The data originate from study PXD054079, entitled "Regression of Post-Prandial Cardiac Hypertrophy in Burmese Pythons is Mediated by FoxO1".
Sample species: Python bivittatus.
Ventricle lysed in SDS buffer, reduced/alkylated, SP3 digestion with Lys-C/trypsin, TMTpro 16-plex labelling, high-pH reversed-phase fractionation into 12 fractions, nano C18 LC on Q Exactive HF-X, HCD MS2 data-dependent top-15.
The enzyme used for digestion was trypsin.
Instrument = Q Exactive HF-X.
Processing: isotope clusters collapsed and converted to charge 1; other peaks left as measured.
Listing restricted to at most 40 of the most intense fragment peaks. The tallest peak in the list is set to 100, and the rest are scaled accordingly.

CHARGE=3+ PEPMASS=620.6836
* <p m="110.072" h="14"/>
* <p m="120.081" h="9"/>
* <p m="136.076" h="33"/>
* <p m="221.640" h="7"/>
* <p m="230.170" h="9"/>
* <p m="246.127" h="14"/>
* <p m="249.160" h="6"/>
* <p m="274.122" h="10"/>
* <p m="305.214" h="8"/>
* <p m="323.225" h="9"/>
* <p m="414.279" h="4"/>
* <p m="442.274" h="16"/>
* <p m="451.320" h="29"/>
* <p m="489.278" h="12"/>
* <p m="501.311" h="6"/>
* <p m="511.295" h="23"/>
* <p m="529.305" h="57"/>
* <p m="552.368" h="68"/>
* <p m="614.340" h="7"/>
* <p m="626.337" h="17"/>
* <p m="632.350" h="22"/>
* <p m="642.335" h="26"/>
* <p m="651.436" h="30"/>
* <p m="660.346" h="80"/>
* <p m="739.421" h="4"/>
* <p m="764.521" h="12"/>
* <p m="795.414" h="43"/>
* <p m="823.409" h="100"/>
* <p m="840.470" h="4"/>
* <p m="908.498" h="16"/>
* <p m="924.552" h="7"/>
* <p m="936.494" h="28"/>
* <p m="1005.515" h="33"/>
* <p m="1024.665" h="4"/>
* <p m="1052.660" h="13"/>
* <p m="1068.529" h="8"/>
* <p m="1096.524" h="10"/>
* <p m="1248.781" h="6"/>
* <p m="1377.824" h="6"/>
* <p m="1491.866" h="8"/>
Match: [TMTpro]-HSMYIC[Carbamidomethyl]LVTK[TMTpro] - 0.99
PTMs: a TMTpro tag on the N-terminus, carbamidomethylation on C6 and a TMTpro tag on K10 | Precursor error: -0.3 ppm | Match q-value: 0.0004 | Organism: Python bivittatus | Order not shown by the fragments: none
Peak annotations:
  823.409 b4
  660.346 b3
  552.368 y2
  529.305 b2
  795.414 a4
  136.076 imm. Y
  651.436 y3
  451.320 y1
  936.494 b5
  642.335 b3-H2O
  511.295 b2-H2O
  632.350 a3
  908.498 a5
  442.274 b1
  246.127 int. IC[Carbamidomethyl]-CO
  110.072 imm. H
  764.521 y4
  274.122 int. IC[Carbamidomethyl]
  1096.524 b6
  1068.529 a6
  305.214 intact tag
  924.552 y5
  221.640 b1++
  501.311 a2
  414.279 a1